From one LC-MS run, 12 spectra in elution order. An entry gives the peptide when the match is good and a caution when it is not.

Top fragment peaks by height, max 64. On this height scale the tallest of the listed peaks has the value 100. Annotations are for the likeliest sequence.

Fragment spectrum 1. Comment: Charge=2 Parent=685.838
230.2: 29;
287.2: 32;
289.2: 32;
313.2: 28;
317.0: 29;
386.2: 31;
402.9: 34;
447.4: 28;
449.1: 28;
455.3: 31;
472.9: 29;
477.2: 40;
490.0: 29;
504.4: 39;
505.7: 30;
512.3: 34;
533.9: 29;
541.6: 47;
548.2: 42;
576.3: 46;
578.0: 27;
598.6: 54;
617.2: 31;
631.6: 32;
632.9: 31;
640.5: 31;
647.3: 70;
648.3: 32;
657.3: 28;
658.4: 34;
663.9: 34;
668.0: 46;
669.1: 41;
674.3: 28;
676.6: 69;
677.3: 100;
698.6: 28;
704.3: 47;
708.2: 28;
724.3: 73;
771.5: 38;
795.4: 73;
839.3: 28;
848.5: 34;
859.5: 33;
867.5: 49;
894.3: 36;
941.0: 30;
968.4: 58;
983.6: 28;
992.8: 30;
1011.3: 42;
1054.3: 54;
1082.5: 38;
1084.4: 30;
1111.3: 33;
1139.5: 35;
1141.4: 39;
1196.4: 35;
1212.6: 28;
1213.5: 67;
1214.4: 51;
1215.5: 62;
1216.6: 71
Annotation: y7 at 724.3, y8 at 795.4, b4 at 647.3, precursor-18^2+ at 676.6, b7 at 968.4, b6 at 867.5, b5 at 704.3, b3 at 576.3, b2 at 477.2, y5 at 504.4, y9 at 894.3, b9 at 1139.5, b4 isotope at 648.3, a1 at 289.2, b1 at 317.0, a2 at 449.1
Interpretation: (+229.16)-SC(+57.02)VAGYTGNGR
Probability correct: 99%
Modified residues: a TMT 6/10/11-plex tag on the N-terminus and carbamidomethylation on C2; Organism: Homo sapiens

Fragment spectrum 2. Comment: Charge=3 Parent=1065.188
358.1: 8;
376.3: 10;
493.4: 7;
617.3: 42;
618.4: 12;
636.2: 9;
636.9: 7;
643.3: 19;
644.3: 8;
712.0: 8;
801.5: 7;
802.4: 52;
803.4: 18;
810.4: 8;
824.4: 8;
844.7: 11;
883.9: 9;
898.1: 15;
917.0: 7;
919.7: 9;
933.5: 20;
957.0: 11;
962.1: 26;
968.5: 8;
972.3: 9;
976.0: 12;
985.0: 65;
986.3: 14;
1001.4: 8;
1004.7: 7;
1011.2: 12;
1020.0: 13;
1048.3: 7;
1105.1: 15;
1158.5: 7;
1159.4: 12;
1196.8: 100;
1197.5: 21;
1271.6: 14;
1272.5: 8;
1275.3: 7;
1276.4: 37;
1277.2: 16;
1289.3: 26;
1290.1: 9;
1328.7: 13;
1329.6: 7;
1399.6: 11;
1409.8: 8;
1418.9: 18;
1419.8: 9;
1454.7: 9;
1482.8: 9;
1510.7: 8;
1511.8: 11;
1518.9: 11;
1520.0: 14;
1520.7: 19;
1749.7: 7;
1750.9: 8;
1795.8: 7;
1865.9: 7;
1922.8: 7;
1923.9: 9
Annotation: b24^2+ at 1196.8, y6 at 802.4, y4 at 617.3, y25^2+ at 1276.4, b19^2+ at 962.1, b26^2+ at 1289.3, b18^2+ at 933.5, b5 at 643.3, y6 isotope at 803.4, y28^2+ at 1418.9, y22^2+ at 1105.1, b17^2+ at 898.1, y11 at 1271.6, y20^2+ at 1020.0, y12 at 1328.7, y4 isotope at 618.4, y13 at 1399.6, y1 at 376.3, b19 isotope at 1923.9, b16^2+ at 824.4, b8-17 at 968.5, y11 isotope at 1272.5, b5 isotope at 644.3, b13^2+ at 712.0, b2 at 358.1, b8^2+ at 493.4, y12 isotope at 1329.6, b19 at 1922.8, b18 at 1865.9, y10 at 1158.5, y21^2+ at 1048.3
Interpretation: (+229.16)-GAP(+15.99)GDRGEP(+15.99)GPP(+15.99)GPAGFAGP(+15.99)P(+15.99)GADGQP(+15.99)GAK(+229.16)
Probability correct: 65%

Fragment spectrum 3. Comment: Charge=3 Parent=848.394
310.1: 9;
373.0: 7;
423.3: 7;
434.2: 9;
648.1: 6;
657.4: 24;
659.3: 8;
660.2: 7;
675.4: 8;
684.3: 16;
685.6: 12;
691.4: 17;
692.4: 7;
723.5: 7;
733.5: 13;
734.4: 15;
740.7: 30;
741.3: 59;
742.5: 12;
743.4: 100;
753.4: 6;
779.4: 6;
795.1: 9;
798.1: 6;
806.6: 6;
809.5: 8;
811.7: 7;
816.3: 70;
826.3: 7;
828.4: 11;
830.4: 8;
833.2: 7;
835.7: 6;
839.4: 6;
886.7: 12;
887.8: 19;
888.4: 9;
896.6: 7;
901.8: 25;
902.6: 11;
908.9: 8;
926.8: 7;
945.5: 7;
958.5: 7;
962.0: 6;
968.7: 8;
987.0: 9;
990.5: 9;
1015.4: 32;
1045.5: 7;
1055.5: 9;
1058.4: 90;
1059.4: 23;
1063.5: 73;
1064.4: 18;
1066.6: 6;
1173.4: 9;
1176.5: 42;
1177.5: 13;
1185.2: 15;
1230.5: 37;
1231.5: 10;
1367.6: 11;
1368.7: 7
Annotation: b13^2+ at 743.4, y10 at 1058.4, b9 at 1063.5, y7 at 741.3, b10 at 1176.5, y12 at 1230.5, y14^2+ at 740.7, b16^2+ at 901.8, b11^2+ at 657.4, y10 isotope at 1059.4, b9 isotope at 1064.4, b5 at 691.4, y13^2+ at 684.3, b13-18^2+ at 734.4, b22^2+ at 1185.2, b10 isotope at 1177.5, y7 isotope at 742.5, b12^2+ at 685.6, y13 at 1367.6, b15^2+ at 828.4, y12 isotope at 1231.5, y11 at 1173.4, b2 at 434.2, y21^2+ at 1055.5, b18^2+ at 987.0, y8 at 888.4, y13-18^2+ at 675.4, b17^2+ at 958.5, y9 at 945.5, b9-18 at 1045.5, y13 isotope at 1368.7, b5 isotope at 692.4, y18^2+ at 926.8
Interpretation: (+229.16)-GFP(+15.99)GSP(+15.99)GSDIHGDP(+15.99)GFP(+15.99)GPP(+15.99)GER
Probability correct: 65%
Competing matches: (+229.16)-GFP(+15.99)GSP(+15.99)GSDIHGDP(+15.99)GFP(+15.99)GP(+15.99)PGER (confidence 5%)
The site of the modification is ambiguous.

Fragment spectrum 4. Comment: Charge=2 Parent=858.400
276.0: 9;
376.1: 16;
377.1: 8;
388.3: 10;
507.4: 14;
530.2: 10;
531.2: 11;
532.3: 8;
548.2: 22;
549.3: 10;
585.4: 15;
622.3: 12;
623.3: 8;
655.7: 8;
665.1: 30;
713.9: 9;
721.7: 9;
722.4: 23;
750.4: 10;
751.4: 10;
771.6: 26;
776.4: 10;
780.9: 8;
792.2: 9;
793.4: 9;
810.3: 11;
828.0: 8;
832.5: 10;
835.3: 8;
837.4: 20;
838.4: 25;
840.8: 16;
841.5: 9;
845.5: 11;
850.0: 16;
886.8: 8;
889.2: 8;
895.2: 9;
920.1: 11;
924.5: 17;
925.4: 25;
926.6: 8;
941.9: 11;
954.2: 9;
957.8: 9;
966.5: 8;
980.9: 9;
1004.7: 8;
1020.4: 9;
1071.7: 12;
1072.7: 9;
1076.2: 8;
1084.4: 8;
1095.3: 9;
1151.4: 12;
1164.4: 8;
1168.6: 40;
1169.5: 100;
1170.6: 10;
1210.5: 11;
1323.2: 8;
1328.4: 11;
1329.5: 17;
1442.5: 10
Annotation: y8 at 1168.6, y11^2+ at 771.6, b5 at 548.2, y5 at 837.4, y6 at 924.5, y1 at 376.1, y2 at 507.4, y3 at 622.3, b5-17 at 531.2, y9 at 1328.4, y4 at 750.4, y10 at 1442.5, b5-18 at 530.2, b4 at 388.3, b5 isotope at 549.3, b7 at 792.2
Interpretation: SSVNC(+57.02)PFSSQDMK(+229.16)
Probability correct: 99%
Modified residues: carbamidomethylation on C5 and a TMT 6/10/11-plex tag on K13; Organism: Homo sapiens

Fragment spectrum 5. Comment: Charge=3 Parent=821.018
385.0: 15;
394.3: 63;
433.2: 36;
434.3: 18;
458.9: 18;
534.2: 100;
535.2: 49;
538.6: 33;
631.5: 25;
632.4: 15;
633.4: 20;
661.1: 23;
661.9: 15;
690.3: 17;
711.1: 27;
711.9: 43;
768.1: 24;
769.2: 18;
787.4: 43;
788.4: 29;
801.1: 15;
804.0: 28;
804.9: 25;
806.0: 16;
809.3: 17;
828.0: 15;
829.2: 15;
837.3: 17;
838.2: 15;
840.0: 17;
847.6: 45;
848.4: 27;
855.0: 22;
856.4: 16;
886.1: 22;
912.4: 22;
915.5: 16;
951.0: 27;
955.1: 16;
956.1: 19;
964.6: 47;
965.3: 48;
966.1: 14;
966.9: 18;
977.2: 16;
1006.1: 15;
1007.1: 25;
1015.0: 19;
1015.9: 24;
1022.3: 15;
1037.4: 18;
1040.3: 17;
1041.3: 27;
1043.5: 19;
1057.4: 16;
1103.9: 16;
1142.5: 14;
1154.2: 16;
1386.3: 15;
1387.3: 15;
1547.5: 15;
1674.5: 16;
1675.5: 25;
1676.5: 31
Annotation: y3 at 534.2, y6^2+ at 394.3, b16^2+ at 964.6, y13^2+ at 847.6, y6 at 787.4, y2 at 433.2, y8^2+ at 538.6, y12^2+ at 804.0, y10^2+ at 711.1, y9^2+ at 631.5, b6 at 768.1, b8 or y14^2+ at 912.4, b14^2+ at 886.1, y4 at 633.4, b18^2+ at 1043.5, b17^2+ at 1015.0, b9 at 1040.3, y5 at 690.3, y7 at 915.5, b13 at 1674.5, b11 isotope at 1387.3, b9-18 at 1022.3, b17-18^2+ at 1006.1, b11 at 1386.3
Interpretation: SFDC(+57.02)EESGQC(+57.02)WC(+57.02)QPGVTGK(+229.16)
Probability correct: 99%
Modified residues: carbamidomethylation on C4, carbamidomethylation on C10, carbamidomethylation on C12 and a TMT 6/10/11-plex tag on K19; Organism: Homo sapiens

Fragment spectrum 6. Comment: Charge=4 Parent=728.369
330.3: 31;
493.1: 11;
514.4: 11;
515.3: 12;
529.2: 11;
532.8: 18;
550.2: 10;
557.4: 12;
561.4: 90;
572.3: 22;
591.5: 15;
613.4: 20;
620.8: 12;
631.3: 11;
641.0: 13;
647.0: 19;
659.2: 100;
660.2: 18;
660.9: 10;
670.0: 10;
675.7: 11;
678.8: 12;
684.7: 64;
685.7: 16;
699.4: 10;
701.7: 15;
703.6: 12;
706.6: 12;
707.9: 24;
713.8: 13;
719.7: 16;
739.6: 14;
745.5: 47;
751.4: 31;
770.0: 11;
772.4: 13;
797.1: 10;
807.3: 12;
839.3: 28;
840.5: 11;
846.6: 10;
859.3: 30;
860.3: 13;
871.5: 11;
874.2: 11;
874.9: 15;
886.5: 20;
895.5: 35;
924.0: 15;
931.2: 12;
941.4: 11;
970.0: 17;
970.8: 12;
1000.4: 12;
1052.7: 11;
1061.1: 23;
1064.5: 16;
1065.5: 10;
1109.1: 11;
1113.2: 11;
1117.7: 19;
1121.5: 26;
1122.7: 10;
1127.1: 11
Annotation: y6 at 659.2, b10^2+ at 561.4, y18^2+ at 895.5, y6^2+ at 330.3, y8 at 859.3, b7 at 839.3, b10 or y23^2+ at 1121.5, b21-18^2+ at 1061.1, b4 or y11^2+ at 572.3, y6 isotope at 660.2, b19^2+ at 970.0, b9 at 1064.5, y19^2+ at 924.0, y14^2+ at 713.8, y8 isotope at 860.3, y7 at 772.4, b15^2+ at 807.3, b3 or y10^2+ at 515.3, b18^2+ at 941.4, b7 isotope at 840.5, y5-17 at 529.2, b9 isotope at 1065.5
Interpretation: (+229.16)-GDIGPP(+15.99)GPQGPP(+15.99)GPQGPNGLSIP(+15.99)GEQGR
Probability correct: 30%

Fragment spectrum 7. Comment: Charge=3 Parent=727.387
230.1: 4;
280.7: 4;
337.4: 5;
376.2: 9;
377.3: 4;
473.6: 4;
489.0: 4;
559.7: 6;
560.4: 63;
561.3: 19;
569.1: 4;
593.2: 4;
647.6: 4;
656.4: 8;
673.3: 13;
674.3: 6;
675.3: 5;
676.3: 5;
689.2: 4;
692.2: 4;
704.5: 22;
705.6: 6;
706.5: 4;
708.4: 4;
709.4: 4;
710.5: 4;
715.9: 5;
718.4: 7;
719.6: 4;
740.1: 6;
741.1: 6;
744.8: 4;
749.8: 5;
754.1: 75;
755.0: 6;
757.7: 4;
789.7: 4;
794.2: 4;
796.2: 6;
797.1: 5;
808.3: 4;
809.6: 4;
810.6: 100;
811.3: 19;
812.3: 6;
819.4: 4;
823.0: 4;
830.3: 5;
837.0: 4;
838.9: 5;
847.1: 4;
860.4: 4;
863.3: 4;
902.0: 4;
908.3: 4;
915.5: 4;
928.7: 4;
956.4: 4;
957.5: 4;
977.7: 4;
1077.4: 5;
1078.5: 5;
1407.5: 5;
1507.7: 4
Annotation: b13^2+ at 810.6, b12^2+ at 754.1, y3 at 560.4, b11^2+ at 704.5, y6-18 at 811.3, y3 isotope at 561.3, y4 at 673.3, y1 at 376.2, y4-17 at 656.4, y4 isotope at 674.3, y6-18 isotope at 812.3, b11 at 1407.5, y3^2+ at 280.7, y14^2+ at 860.4
Interpretation: (+229.16)-VMLEGDSEEMGVIPSK(+229.16) at M+1
Probability correct: 75%

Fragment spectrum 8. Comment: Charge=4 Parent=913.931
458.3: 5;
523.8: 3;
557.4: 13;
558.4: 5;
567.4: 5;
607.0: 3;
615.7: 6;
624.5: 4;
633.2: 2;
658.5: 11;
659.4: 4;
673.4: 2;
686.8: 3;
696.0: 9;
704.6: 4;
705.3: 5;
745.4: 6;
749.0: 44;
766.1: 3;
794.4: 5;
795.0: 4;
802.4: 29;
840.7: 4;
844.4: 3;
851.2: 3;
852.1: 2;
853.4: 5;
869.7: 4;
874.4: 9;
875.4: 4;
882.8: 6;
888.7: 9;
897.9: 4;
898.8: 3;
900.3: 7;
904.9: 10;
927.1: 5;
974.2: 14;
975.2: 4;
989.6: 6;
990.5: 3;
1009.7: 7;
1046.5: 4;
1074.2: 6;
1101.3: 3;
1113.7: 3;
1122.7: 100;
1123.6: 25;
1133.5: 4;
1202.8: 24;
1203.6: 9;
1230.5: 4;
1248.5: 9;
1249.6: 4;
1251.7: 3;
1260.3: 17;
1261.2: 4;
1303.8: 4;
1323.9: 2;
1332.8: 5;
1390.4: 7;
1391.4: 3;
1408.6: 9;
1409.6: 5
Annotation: b3 at 557.4, b4 at 658.5, b6 at 874.4, b11 at 1408.6, b10 at 1248.5, y7 at 900.3, b7 at 989.6, b5 at 745.4, b3 isotope at 558.4, b11 isotope at 1409.6, b2 at 458.3, b9 at 1133.5, b10 isotope at 1249.6, b4 isotope at 659.4, b8 at 1046.5, b6 isotope at 875.4, b7 isotope at 990.5
Interpretation: (+229.16)-EVVTSEDGSDC(+57.02)PEAMDLGTLSGIGTLDGFRHR at M+2
Probability correct: 90%
Modified residues: a TMT 6/10/11-plex tag on the N-terminus and carbamidomethylation on C11; Organism: Homo sapiens

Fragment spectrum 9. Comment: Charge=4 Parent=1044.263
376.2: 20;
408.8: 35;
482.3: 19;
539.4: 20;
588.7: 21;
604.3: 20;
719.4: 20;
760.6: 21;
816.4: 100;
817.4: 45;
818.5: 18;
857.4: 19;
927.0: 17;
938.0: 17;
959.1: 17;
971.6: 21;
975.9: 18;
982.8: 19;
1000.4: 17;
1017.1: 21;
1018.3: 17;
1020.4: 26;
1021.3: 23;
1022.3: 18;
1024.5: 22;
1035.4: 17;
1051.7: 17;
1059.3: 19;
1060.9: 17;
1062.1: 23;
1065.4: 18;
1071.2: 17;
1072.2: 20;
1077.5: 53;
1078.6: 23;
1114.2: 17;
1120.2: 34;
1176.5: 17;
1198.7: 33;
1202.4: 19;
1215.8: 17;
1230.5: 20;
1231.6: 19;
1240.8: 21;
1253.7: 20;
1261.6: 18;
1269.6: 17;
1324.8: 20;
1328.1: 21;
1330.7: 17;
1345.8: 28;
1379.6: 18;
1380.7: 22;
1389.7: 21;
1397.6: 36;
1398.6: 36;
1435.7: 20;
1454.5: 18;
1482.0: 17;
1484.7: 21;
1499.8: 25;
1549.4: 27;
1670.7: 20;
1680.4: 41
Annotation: y5 at 816.4, y8 at 1077.5, y5 isotope at 817.4, b13 isotope at 1398.6, b13 at 1397.6, y5^2+ at 408.8, b11 at 1198.7, y24^2+ at 1345.8, b30^2+ at 1549.4, y7 at 1020.4, b29^2+ at 1499.8, y8 isotope at 1078.6, y18^2+ at 1062.1, y12^2+ at 760.6, b14 at 1484.7, b26^2+ at 1328.1, y1 at 376.2, y4 at 719.4, b33-18^2+ at 1670.7, y8^2+ at 539.4, y3 at 604.3, y6^2+ at 482.3, b25-18^2+ at 1261.6, b19^2+ at 975.9, b13-18 at 1379.6, y9 at 1176.5, b12 at 1269.6
Interpretation: IELTVDGNQVEAQSPNPASTSADTNDPVFVGGFPDDLK(+229.16)
Probability correct: 90%
Modified residues: a TMT 6/10/11-plex tag on K38; Organism: Homo sapiens

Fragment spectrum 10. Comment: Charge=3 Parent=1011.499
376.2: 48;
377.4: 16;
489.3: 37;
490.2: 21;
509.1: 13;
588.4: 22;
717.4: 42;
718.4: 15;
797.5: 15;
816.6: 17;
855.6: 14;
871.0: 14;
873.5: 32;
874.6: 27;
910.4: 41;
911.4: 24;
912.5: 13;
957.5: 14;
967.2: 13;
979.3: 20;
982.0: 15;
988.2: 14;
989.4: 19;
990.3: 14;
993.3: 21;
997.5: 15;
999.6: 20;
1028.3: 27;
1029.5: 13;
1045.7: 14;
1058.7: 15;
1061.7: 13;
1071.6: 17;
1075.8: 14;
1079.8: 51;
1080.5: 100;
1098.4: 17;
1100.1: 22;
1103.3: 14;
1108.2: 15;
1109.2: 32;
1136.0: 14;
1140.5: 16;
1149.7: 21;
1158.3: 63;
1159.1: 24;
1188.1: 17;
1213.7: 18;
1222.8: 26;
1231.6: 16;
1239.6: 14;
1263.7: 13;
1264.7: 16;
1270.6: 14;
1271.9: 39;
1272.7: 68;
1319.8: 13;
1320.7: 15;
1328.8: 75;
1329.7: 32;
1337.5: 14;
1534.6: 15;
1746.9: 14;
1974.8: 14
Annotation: b17^2+ at 1080.5, b22^2+ at 1328.8, b21^2+ at 1272.7, b19^2+ at 1158.3, y1 at 376.2, y4 at 717.4, b6 or y14^2+ at 910.4, y2 at 489.3, b18^2+ at 1109.2, y6 at 873.5, y3 at 588.4, b18-18^2+ at 1100.1, b19-18^2+ at 1149.7, b8 at 1098.4, y5 at 816.6, b17-18^2+ at 1071.6, y1 isotope at 377.4, y4 isotope at 718.4, b7 at 997.5, y8 at 1058.7, b15^2+ at 988.2, b15 at 1974.8, b21-18^2+ at 1263.7
Interpretation: (+229.16)-SFDSMISTN(+0.98)C(+57.02)TEELENAGVEVLK(+229.16)
Probability correct: 90%
Modified residues: a TMT 6/10/11-plex tag on the N-terminus, deamidation on N9, carbamidomethylation on C10 and a TMT 6/10/11-plex tag on K23; Organism: Homo sapiens

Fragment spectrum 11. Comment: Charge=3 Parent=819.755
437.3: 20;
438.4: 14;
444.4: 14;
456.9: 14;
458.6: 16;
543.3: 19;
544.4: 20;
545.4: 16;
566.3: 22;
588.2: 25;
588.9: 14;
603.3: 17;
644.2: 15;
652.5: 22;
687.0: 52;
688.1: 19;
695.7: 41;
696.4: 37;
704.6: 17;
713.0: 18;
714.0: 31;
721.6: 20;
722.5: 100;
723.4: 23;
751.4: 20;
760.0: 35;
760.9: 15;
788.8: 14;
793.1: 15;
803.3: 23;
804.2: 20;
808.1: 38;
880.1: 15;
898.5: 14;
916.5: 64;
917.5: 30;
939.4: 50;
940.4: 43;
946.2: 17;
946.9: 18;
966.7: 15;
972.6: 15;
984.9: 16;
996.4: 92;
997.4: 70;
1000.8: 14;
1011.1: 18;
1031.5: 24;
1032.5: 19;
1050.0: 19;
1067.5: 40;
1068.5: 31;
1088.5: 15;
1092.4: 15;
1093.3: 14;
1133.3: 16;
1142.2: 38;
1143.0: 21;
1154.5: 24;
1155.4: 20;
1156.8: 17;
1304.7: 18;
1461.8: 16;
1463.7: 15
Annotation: b12-18^2+ at 722.5, y8 at 996.4, y8 isotope at 997.4, b6 at 916.5, b11-18^2+ at 687.0, y7 at 939.4, b11^2+ at 695.7, y9 at 1067.5, b14^2+ at 808.1, b19^2+ at 1142.2, b13^2+ at 760.0, y9 isotope at 1068.5, y13^2+ at 714.0, b6 isotope at 917.5, b7 at 1031.5, y10 at 1154.5, b5 at 803.3, y4 at 566.3, b10^2+ at 652.5, y3 at 437.3, y10 isotope at 1155.4, b3 at 543.3, b7 isotope at 1032.5, b17^2+ at 1011.1, b16^2+ at 946.9, b12 at 1461.8, b8 at 1088.5, b6-18 at 898.5
Interpretation: (+229.16)-DVVFLIDGSQSAGPEFQ(+0.98)YVR
Probability correct: 98%
Modified residues: a TMT 6/10/11-plex tag on the N-terminus and deamidation on Q17; Organism: Homo sapiens

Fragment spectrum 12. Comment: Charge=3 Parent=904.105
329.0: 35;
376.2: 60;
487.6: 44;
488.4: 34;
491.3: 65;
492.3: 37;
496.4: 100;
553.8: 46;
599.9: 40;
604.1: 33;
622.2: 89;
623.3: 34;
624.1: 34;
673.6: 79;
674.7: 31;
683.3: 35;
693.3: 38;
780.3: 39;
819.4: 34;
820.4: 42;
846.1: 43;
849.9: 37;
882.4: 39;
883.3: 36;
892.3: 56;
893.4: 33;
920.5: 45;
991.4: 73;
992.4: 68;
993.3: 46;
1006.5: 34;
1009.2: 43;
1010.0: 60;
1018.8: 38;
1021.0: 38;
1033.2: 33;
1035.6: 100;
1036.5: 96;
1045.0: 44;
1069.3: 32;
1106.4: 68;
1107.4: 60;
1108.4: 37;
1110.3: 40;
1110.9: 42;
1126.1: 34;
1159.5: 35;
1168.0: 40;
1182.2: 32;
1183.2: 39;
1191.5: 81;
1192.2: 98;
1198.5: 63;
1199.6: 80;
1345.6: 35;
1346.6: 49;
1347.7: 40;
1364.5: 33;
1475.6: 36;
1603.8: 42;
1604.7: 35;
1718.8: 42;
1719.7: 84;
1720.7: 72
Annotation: b7 or b16-18^2+ at 1035.6, y3 at 622.2, b9^2+ at 673.6, y7 at 991.4, y8 at 1106.4, y2 at 491.3, b8 at 1198.5, y1 at 376.2, y8 isotope at 1107.4, b6 at 920.5, b15^2+ at 1009.2, b12 at 1718.8, b11 at 1603.8, b17^2+ at 1110.3, b18^2+ at 1168.0, y5 at 780.3, y4 at 693.3, b9 at 1345.6, y10^2+ at 683.3, b11 isotope at 1604.7, b5 at 819.4, y3 isotope at 623.3, y10 at 1364.5
Interpretation: (+229.16)-SEFLLTDYFEEDPNSAMDK(+229.16) at M+1
Probability correct: 95%
Modified residues: a TMT 6/10/11-plex tag on the N-terminus and a TMT 6/10/11-plex tag on K19; Organism: Homo sapiens

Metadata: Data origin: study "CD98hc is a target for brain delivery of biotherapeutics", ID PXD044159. Organism(s): Homo sapiens. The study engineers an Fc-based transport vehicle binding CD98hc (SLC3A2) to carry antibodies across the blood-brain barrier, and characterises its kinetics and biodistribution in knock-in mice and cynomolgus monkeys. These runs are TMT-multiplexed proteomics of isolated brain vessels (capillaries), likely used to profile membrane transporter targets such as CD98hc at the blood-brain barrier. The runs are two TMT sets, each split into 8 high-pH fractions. Digestion protease: trypsin. Spectra from Orbitrap Fusion, fragmentation method CID. Low-resolution MS/MS; allow 0.5 m/z on fragment masses.